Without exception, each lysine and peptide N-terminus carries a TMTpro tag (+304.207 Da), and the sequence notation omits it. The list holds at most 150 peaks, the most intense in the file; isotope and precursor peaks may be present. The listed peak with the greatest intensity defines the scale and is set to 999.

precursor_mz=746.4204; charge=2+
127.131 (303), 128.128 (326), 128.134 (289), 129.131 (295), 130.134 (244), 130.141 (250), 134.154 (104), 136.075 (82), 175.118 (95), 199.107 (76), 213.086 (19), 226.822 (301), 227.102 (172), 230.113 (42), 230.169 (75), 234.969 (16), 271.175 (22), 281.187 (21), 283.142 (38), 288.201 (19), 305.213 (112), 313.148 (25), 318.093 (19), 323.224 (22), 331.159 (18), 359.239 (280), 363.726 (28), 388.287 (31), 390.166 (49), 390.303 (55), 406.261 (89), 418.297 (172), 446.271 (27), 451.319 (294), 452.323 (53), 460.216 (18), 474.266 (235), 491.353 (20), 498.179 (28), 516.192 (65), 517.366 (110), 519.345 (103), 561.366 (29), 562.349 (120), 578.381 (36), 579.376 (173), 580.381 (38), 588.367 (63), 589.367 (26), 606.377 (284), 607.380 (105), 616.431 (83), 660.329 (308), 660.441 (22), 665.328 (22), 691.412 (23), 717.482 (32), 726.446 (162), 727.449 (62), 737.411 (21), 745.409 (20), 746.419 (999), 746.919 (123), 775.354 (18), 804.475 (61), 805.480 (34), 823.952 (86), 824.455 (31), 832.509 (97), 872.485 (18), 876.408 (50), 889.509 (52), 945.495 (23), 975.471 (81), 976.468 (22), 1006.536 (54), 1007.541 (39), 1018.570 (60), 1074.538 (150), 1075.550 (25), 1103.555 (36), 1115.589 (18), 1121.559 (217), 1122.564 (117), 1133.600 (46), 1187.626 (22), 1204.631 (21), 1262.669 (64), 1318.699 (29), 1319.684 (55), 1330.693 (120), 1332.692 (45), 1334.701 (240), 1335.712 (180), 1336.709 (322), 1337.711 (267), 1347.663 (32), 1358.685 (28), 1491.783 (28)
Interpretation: IVVTDADDALR
Probability correct: 0.99
Runners-up: none in contention
Theoretical neutral mass: 1490.8265 Da
Precursor error: -0.2 ppm
Share of listed intensity explained: 50%
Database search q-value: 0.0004
Fragment annotation: 127.131 tag reporter, 128.128 tag reporter, 128.134 tag reporter, 129.131 tag reporter, 130.134 tag reporter, 130.141 tag reporter, 134.154 tag reporter, 175.118 y1, 271.175 y2-NH3, 288.201 y2, 305.213 tag ion, 359.239 y3, 390.303 a1, 418.297 b1, 474.266 y4, 517.366 b2, 616.431 b3, 660.329 y6, 717.482 b4, 737.411 precursor-H2O++, 746.419 precursor++, 746.919 precursor++ isotope, 775.354 y7, 832.509 b5, 876.408 y8, 975.471 y9, 976.468 y9 isotope, 1018.570 b7, 1074.538 y10, 1075.550 y10 isotope, 1115.589 b8-H2O, 1133.600 b8, 1204.631 b9

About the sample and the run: The proteins underwent trypsin digestion. Spectrometer: Orbitrap Fusion Lumos.